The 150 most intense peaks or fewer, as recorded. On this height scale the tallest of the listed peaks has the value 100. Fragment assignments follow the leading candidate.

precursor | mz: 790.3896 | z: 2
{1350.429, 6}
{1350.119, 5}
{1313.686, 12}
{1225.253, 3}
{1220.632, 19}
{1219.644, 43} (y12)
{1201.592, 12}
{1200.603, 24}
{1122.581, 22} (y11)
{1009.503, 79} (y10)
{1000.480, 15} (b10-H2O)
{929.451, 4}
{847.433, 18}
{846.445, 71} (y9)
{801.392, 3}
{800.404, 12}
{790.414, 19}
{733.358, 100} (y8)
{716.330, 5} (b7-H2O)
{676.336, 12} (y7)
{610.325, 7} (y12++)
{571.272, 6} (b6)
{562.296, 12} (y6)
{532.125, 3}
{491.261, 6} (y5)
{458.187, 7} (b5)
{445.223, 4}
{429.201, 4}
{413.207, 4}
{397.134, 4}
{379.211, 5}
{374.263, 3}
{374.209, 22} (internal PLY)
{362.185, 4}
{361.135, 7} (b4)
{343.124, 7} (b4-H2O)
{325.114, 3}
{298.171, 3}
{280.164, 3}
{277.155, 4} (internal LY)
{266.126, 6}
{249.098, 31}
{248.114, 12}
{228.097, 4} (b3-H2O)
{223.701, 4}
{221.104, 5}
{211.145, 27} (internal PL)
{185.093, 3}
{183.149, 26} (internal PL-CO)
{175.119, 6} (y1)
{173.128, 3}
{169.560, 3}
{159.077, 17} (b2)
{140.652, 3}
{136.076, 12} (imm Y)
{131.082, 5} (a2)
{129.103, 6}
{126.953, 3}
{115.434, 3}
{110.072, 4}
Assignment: ASSDPLYLGNAGTASR, 99%
Elemental formula: C66H106N20O25; Monoisotopic mass: 1578.7638 Da; Bond coverage: 10 of 15; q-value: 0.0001; Measured neutral mass: 1578.765 Da

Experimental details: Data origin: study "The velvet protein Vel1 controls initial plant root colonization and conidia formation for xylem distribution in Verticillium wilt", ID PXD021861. The biological material was derived from Verticillium dahliae JR2. Sample details: strain: JR2; material: mycelium; medium: potato dextrose medium; time: 72 h growth; extract: GFP-Trap affinity pull-down. Digested with trypsin. Measurements were performed with Q Exactive HF as the instrument. Processing: isotope clusters collapsed and converted to charge 1; other peaks left as measured.